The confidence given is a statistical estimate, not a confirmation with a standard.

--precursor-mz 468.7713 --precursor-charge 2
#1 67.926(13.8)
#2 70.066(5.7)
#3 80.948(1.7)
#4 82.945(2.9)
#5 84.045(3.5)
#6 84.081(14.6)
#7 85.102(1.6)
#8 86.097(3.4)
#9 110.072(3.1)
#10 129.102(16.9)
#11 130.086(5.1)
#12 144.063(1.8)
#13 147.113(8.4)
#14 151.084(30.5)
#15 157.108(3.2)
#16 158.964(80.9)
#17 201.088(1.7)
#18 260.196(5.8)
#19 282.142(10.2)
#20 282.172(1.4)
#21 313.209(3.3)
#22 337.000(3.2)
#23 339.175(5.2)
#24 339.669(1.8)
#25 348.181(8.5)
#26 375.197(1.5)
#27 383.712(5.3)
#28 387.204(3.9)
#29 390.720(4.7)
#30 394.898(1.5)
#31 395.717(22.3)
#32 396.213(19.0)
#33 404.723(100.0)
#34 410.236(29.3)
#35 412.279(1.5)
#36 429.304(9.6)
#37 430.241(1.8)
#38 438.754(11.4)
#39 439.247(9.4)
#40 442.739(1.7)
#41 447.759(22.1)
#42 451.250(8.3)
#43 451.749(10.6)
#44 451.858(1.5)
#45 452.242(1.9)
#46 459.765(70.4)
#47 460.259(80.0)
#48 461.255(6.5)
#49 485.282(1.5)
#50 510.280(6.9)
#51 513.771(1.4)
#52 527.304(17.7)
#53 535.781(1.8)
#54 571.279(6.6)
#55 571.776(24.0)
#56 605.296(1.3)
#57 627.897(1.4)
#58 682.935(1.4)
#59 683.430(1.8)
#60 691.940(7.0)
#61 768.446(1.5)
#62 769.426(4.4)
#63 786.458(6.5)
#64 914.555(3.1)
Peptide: not identified
Precursor neutral mass: 935.528 Da

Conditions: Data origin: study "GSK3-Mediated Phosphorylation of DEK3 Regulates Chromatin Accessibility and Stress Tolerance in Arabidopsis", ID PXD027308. The origin of the sample is Arabidopsis thaliana. Recorded for this sample: material: seedling nuclei; time: 10 days old; genotype: DEK3-GFP wild type; treatment: GFP immunoprecipitation; extract: anti-GFP pull-down of cross-linked nuclear extract. The peptides result from digestion with trypsin. Tandem mass spectra were obtained on Q Exactive by means of HCD fragmentation.